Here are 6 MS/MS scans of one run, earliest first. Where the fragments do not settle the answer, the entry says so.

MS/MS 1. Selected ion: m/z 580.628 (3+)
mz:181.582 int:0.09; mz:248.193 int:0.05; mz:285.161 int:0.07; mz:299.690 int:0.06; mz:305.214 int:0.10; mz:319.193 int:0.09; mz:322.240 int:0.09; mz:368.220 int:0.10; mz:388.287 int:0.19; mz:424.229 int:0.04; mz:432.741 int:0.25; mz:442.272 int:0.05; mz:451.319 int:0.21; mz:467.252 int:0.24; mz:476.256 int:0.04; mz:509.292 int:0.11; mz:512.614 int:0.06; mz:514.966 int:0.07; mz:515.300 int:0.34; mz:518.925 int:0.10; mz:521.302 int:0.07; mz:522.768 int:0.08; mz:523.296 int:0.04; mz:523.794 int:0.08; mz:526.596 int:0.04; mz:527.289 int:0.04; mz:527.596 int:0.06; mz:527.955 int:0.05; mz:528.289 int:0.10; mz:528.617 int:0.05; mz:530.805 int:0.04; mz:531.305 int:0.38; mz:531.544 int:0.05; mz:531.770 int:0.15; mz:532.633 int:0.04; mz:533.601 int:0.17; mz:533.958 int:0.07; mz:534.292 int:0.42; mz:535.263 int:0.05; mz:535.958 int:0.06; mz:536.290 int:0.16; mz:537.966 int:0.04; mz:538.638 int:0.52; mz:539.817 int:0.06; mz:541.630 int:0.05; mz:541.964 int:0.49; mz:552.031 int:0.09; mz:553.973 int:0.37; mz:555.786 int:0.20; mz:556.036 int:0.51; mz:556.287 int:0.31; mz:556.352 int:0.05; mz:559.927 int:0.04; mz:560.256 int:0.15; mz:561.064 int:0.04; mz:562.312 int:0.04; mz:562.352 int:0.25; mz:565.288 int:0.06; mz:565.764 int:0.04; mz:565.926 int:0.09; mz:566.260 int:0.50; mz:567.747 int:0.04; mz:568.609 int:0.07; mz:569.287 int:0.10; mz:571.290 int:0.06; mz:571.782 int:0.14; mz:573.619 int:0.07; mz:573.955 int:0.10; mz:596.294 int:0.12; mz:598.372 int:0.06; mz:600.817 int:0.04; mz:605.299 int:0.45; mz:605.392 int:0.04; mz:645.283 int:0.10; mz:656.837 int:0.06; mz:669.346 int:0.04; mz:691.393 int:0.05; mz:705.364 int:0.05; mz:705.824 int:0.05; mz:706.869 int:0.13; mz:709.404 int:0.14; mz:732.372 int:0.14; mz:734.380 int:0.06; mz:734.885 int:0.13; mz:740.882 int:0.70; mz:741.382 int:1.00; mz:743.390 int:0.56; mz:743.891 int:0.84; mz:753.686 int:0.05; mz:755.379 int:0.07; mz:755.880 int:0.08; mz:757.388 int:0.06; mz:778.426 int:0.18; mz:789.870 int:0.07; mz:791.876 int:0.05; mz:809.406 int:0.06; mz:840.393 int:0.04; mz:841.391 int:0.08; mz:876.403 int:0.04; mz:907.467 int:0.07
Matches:
1) [TMTpro]-HRHES[Phospho]EEK[TMTpro] 0.90
Mods: a TMTpro tag on the N-terminus, phosphorylation on S5 and a TMTpro tag on K8 | Formula: C58[13C]14H117N18[15N]4O25P | Cleavages seen: 6 of 7 | Species: Mus musculus
Fragment assignments: {"b2^2": 299.69, "intact tag": 305.21, "b3^2": 368.22, "b4-NH3^2": 424.23, "b4^2": 432.74, "b1": 442.27, "y1": 451.32, "b5-H3PO4^2": 467.25, "y6-H3PO4^2": 522.77, "b6-H3PO4^2": 531.77, "y2-H2O": 562.35, "b7-H3PO4^2": 596.29, "b2": 598.37, "y7-H3PO4^2": 600.82, "b7^2": 645.28, "y3-H2O": 691.39, "y3": 709.40, "y4-H3PO4": 778.43, "y4": 876.40, "y5-H3PO4": 907.47}

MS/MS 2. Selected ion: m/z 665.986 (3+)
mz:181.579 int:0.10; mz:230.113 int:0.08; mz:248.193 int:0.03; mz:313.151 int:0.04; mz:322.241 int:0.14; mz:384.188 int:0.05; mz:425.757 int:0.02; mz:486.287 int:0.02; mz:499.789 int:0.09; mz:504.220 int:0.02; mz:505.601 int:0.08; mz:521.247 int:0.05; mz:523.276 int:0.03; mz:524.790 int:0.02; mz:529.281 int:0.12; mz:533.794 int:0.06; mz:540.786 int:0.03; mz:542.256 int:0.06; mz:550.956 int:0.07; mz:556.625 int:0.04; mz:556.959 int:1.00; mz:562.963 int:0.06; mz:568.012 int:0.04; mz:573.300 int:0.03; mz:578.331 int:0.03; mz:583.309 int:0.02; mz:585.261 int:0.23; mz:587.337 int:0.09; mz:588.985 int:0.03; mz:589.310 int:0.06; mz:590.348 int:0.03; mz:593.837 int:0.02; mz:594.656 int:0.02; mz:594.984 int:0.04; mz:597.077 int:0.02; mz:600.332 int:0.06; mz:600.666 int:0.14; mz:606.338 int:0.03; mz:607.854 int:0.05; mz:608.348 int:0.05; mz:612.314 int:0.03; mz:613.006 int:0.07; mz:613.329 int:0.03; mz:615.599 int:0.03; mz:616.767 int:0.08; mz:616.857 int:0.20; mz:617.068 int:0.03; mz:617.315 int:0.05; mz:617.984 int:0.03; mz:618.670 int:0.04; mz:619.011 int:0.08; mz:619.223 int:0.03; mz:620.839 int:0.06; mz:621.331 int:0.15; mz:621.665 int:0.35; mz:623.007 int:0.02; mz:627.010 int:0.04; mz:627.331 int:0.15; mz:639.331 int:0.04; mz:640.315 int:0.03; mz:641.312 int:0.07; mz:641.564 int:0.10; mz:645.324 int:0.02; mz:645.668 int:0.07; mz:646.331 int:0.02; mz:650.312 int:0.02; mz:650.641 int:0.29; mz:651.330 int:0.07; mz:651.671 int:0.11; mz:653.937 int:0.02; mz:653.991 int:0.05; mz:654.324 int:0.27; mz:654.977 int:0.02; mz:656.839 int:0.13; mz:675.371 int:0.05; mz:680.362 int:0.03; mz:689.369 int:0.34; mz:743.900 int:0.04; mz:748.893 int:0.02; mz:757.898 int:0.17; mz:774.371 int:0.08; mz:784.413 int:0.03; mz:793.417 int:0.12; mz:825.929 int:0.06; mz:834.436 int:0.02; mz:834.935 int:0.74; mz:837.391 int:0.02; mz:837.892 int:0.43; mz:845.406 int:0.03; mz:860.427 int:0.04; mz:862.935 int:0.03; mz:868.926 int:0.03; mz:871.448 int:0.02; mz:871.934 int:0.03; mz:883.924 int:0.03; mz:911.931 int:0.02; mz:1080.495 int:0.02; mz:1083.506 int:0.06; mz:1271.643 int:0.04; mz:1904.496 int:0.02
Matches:
1) [TMTpro]-HSLRAEGGGAHHAT[Phospho]PN 0.90
Mods: a TMTpro tag on the N-terminus and phosphorylation on T14 | Formula: C74[13C]7H128N27[15N]2O28P | Cleavages seen: 6 of 15 | Species: Mus musculus
Fragment assignments: {"y2": 230.11, "y3-H3PO4": 313.15, "y4-H3PO4": 384.19, "b6^2": 499.79, "y5-H3PO4": 521.25, "y5": 619.22, "b10^2": 620.84, "b11-H2O^2": 680.36, "b11^2": 689.37, "b12-H2O^2": 748.89, "b12^2": 757.90, "b13-H2O^2": 784.41, "b13^2": 793.42, "b14-H3PO4^2": 834.94, "b14^2": 883.92}

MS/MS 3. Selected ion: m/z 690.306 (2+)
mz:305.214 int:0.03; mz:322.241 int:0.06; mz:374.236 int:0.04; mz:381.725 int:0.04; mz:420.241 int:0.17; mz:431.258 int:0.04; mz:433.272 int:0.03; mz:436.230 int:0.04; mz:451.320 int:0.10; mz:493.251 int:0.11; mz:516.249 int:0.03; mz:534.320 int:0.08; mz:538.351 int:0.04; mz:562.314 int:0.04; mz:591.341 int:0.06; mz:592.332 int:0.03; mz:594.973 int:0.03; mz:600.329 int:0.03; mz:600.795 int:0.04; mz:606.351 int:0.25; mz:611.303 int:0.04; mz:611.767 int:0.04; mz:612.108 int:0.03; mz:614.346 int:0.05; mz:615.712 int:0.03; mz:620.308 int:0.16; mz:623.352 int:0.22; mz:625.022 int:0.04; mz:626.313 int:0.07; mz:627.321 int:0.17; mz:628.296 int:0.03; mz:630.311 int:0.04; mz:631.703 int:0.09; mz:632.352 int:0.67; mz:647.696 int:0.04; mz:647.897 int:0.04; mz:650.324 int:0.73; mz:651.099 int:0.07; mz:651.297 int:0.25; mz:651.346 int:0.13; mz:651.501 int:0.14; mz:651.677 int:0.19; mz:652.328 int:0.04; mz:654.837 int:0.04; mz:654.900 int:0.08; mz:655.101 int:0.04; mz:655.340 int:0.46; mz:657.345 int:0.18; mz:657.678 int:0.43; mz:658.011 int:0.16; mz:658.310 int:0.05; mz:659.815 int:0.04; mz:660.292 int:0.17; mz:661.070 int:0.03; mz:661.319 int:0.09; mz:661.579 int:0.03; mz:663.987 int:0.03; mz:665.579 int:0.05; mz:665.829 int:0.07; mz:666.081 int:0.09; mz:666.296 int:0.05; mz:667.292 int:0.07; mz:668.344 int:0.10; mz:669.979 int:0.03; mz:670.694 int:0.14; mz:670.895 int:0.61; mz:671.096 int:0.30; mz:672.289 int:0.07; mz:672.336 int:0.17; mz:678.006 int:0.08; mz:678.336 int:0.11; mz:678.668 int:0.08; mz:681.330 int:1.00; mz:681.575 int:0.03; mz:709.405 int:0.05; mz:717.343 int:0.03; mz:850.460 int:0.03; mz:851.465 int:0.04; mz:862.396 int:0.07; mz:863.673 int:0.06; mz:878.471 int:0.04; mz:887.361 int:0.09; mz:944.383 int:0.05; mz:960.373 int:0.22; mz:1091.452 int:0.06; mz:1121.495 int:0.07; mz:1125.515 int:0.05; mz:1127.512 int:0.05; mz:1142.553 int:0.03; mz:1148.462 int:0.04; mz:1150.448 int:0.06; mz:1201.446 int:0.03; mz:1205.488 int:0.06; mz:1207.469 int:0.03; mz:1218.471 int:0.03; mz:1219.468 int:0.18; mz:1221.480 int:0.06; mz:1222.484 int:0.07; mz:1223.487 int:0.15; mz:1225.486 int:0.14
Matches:
1) [TMTpro]-DYS[Phospho]HGFGGR 0.70
2) [TMTpro]-DY[Phospho]SHGFGGR 0.15
Same sequence; the site is what is uncertain.
Species: Mus musculus
Fragment assignments for the leading candidate: {"intact tag": 305.21, "b1": 420.24, "y4": 436.23, "y5": 493.25, "y6": 630.31, "b3-H3PO4": 652.33, "y8-H3PO4": 862.40, "b4": 887.36, "b5": 944.38, "y8": 960.37, "b6": 1091.45, "b8": 1205.49}

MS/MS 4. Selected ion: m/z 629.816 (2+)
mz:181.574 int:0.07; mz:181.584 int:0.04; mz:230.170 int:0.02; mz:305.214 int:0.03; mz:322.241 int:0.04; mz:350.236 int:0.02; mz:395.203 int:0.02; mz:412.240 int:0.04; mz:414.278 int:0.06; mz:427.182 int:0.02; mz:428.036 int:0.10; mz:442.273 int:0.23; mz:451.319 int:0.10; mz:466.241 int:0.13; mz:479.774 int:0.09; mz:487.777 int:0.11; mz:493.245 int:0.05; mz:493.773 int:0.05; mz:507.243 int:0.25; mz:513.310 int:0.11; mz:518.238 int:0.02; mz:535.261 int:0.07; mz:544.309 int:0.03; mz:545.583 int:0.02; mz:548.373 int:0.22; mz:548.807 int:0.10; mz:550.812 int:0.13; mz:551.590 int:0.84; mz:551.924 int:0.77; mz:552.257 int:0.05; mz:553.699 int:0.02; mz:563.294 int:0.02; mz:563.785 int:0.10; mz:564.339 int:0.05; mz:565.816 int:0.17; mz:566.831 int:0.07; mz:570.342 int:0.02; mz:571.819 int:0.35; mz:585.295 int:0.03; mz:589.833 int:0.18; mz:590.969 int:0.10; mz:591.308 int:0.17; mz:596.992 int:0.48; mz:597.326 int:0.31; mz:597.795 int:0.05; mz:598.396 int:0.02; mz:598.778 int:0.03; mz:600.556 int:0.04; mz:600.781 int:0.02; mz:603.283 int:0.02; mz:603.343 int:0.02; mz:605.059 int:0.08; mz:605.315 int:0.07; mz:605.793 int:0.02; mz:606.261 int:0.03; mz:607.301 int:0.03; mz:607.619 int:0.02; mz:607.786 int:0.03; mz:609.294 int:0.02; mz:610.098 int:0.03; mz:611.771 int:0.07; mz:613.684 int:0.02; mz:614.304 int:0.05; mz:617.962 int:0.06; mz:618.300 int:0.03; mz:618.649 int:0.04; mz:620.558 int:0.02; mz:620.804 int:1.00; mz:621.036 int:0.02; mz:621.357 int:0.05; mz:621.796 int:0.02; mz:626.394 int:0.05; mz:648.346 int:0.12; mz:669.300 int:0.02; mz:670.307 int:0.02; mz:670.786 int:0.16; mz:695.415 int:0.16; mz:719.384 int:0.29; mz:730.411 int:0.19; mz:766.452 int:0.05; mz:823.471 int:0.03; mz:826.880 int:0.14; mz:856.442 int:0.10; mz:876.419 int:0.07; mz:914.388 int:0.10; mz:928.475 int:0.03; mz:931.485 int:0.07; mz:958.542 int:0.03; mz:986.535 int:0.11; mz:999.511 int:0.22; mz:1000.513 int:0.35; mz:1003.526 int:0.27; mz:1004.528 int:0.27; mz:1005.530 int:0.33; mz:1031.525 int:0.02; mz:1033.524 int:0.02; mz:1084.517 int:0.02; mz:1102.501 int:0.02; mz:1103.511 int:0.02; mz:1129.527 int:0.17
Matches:
1) [TMTpro]-HALS[Phospho]AGYR 0.99
Mods: a TMTpro tag on the N-terminus and phosphorylation on S4 | Formula: C46[13C]7H85N14[15N]2O17P | Cleavages seen: 6 of 7
Fragment assignments: {"intact tag": 305.21, "y3": 395.20, "b6-H3PO4^2": 412.24, "a1": 414.28, "b1": 442.27, "y4": 466.24, "b7-H3PO4^2": 493.77, "b2": 513.31, "y5-H3PO4": 535.26, "a3": 598.40, "b3": 626.39, "y6-H3PO4": 648.35, "b4-H3PO4": 695.42, "y7-H3PO4": 719.38, "b5-H3PO4": 766.45, "b6-H3PO4": 823.47, "b7-H3PO4": 986.54, "b7": 1084.52}

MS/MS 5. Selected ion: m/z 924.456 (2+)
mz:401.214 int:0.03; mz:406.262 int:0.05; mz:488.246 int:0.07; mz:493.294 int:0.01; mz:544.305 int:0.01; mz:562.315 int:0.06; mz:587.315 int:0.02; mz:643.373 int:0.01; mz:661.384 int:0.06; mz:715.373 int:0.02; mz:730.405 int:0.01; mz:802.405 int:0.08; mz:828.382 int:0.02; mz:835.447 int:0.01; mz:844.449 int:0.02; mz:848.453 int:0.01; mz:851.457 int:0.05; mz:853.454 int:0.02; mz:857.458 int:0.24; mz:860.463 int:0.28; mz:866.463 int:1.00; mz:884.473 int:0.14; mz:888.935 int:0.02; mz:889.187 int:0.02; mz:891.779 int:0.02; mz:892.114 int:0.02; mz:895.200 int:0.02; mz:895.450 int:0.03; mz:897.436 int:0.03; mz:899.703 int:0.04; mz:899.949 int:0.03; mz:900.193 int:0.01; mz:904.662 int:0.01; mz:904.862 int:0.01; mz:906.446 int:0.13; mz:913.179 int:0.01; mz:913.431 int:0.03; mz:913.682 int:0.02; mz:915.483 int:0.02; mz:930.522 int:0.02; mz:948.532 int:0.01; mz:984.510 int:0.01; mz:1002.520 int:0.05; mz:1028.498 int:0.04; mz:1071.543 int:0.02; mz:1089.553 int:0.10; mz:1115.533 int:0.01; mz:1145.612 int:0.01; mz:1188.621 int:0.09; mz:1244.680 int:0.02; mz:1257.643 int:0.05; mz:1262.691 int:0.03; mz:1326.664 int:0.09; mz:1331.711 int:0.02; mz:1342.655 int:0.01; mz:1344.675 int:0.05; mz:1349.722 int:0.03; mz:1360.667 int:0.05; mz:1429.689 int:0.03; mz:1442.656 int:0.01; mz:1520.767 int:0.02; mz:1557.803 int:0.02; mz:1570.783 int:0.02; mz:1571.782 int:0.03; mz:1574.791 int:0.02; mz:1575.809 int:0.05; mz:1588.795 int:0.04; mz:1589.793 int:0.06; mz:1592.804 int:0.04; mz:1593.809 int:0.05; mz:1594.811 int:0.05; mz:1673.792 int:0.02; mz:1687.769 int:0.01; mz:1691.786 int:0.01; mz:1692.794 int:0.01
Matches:
1) [TMTpro]-TSS[Phospho]VSSISQVSPER 0.98
Mods: a TMTpro tag on the N-terminus and phosphorylation on S3 | Formula: C67[13C]7H128N19[15N]2O31P | Cleavages seen: 12 of 13 | Species: Mus musculus
Fragment assignments: {"y3": 401.21, "b1": 406.26, "y4": 488.25, "b2": 493.29, "b3-H3PO4": 562.32, "y5": 587.32, "b4-H3PO4": 661.38, "y6": 715.37, "y7": 802.41, "b5-H2O": 828.38, "b6-H3PO4": 835.45, "y8": 915.48, "b7-H3PO4": 948.53, "y9-H2O": 984.51, "y9": 1002.52, "b7-H2O": 1028.50, "y10-H2O": 1071.54, "y10": 1089.55, "b8-H2O": 1115.53, "y11": 1188.62, "y12-H3PO4": 1257.64, "b10-H3PO4": 1262.69, "b10-H2O": 1342.66, "y13-H3PO4": 1344.68, "b11-H3PO4": 1349.72, "b10": 1360.67, "b11-H2O": 1429.69, "y13": 1442.66, "b13-H3PO4": 1575.81, "b13": 1673.79}

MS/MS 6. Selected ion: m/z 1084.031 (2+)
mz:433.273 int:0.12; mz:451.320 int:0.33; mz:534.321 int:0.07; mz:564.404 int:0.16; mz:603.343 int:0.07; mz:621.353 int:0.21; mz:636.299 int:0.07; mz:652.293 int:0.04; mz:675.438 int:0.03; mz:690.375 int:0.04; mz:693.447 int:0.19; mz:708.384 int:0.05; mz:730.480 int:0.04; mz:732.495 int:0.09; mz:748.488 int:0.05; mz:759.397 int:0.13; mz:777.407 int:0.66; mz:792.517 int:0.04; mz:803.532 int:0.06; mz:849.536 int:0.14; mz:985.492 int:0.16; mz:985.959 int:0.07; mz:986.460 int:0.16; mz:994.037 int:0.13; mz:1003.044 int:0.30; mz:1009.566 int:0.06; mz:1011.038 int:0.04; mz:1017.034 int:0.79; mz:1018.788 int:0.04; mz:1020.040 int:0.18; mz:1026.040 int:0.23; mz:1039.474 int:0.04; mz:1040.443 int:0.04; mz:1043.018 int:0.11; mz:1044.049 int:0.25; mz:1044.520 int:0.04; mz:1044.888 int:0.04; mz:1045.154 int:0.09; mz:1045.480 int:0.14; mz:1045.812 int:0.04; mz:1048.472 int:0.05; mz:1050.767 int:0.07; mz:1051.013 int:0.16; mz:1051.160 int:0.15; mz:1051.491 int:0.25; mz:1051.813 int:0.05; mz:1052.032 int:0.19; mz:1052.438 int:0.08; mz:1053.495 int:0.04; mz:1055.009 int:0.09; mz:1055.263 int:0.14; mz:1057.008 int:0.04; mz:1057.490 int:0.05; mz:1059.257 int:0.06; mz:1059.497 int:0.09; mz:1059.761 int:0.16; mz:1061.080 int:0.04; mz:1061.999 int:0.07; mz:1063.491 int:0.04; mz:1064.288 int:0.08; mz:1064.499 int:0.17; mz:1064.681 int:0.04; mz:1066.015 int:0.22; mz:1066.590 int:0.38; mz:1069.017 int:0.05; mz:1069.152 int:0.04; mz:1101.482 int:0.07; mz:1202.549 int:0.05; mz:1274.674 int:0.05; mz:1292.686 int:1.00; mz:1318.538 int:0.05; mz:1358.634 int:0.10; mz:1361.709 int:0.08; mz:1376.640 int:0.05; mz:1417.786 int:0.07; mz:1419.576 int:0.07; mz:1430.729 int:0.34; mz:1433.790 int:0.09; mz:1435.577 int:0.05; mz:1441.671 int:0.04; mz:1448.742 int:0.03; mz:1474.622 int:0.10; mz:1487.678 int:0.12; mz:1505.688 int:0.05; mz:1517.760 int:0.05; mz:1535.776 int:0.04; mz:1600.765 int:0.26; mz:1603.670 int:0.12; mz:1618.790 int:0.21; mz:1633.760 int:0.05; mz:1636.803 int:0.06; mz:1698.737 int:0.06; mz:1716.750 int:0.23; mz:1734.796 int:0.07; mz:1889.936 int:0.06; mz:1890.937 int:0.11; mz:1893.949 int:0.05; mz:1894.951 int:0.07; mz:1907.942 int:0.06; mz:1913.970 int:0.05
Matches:
1) [TMTpro]-QTSSS[Phospho]PEGC[Carbamidomethyl]GVEIK[TMTpro] 0.99
Mods: a TMTpro tag on the N-terminus, phosphorylation on S5, carbamidomethylation on C9 and a TMTpro tag on K14 | Formula: C75[13C]14H150N19[15N]4O34PS | Cleavages seen: 12 of 13 | Species: Mus musculus
Fragment assignments: {"b1": 433.27, "y1": 451.32, "b2": 534.32, "y2": 564.40, "b3-H2O": 603.34, "b3": 621.35, "y3-H2O": 675.44, "b4-H2O": 690.38, "y3": 693.45, "b4": 708.38, "b5-H3PO4": 777.41, "y4": 792.52, "y5": 849.54, "y6": 1009.57, "y7": 1066.59, "b7": 1101.48, "y9-H2O": 1274.67, "y9": 1292.69, "b9": 1318.54, "y10-H3PO4": 1361.71, "b11-H3PO4": 1376.64, "y10-H2O": 1441.67, "y11-H3PO4": 1448.74, "b11": 1474.62, "b12-H3PO4": 1505.69, "y12-H3PO4": 1535.78, "b12": 1603.67, "y12": 1633.76, "b13-H2O": 1698.74, "b13": 1716.75, "y13": 1734.80}

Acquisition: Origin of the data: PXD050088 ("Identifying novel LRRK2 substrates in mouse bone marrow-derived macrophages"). The sample analysed here came from Mus musculus. Sample details: material: bone marrow-derived macrophages. For digestion, trypsin was used. Precursors were fragmented using CID; instrument: Orbitrap Eclipse.